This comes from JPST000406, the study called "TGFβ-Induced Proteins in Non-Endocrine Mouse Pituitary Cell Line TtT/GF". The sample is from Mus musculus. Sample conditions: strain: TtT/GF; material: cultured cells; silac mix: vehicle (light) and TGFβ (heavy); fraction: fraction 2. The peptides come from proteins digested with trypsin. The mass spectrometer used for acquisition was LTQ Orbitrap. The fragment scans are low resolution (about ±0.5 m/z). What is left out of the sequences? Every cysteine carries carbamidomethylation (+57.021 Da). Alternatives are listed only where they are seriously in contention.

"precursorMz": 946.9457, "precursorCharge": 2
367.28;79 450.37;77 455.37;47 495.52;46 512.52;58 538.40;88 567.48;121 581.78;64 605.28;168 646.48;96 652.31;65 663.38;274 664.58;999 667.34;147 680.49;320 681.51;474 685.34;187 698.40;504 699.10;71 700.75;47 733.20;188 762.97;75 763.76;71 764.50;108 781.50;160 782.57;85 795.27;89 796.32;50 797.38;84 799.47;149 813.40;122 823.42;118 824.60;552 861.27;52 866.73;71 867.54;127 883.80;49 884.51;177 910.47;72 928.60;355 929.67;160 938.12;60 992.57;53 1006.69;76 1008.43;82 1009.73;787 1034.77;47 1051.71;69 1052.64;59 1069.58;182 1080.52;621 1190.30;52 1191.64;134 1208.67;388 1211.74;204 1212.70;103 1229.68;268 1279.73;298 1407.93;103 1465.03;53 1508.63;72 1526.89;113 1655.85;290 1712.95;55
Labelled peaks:
ion	m/z
y6+	664.58
y9+	1009.73
y10+	1080.52
y7+	824.60
y11+	1208.67
y12+	1279.73
b16+	1655.85
b12+	1229.68
b12-H2O+	1211.74
y14++	733.20
b7+	685.34
b11+	1069.58
b9+	884.51
y11++	605.28
b7-H2O+	667.34
y11-NH3+	1191.64
b9-NH3+	867.54
b8+	813.40
y5+	567.48
b15+	1526.89
y13+	1407.93
y6-H2O+	646.48
y15++	797.38
y3+	367.28
b15-H2O+	1508.63
b11-H2O+	1051.71
prec-H2O++	938.12
b17+	1712.95
y9-NH3+	992.57
y14+	1465.03
Top candidate: GLEEGQAQAGQCPSLEGR(+6)
Posterior probability: 99%
Elemental formula: C69[13C]6H123N25O30S
Precursor mass error: -1.1 ppm
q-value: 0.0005
Source protein: EMILIN-1 (Emilin1, Q99K41)
Position in protein: 710-727
Taxon: Mus musculus
Neutral mass: 1891.877 Da